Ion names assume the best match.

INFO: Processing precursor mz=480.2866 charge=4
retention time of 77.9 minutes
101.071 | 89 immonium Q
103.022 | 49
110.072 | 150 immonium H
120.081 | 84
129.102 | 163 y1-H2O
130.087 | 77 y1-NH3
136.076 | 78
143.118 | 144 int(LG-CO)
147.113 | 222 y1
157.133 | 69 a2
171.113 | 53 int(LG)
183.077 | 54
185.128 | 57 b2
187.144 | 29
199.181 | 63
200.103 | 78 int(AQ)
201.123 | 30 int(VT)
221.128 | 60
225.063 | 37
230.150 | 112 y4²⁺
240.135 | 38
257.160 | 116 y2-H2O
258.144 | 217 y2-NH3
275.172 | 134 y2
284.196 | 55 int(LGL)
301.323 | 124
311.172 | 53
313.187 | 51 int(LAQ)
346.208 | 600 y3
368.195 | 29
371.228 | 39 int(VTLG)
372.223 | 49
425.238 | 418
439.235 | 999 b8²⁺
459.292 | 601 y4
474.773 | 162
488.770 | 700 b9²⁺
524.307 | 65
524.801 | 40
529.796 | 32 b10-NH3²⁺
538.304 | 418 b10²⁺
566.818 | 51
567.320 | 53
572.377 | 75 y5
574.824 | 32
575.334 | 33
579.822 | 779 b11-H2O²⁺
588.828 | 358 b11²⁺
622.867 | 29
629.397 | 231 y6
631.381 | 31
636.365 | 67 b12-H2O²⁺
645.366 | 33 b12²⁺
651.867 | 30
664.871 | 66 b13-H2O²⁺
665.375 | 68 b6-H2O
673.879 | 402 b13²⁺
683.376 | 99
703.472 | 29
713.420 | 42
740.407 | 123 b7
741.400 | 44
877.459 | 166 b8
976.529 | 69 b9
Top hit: AIRLNDGHVVTLGLLAQK - very high, 99%
Chemical formula: C85H148N26O24
Precursor mass error: +0.7 ppm
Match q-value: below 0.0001
Residues the ladder does not order: A1-I2, R3-G7

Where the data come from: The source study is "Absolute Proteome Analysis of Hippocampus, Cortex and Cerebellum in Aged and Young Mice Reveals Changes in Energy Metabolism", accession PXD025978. The specimen is from Mus musculus. Label-free total protein approach proteomics comparing young (1 month) and aged (22 month) mouse brains. Hippocampus, frontal cortex and cerebellum from five animals per age group were analysed to assess age-related changes in energy metabolism and neurotransmission proteins. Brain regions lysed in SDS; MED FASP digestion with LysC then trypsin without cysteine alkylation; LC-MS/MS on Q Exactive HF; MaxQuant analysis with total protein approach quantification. Recorded for this sample: strain: C57BL/10J; extract: SDS lysate, MED FASP LysC and trypsin digest. The protease used was trypsin. MS instrument: Q Exactive HF | fragmentation: HCD.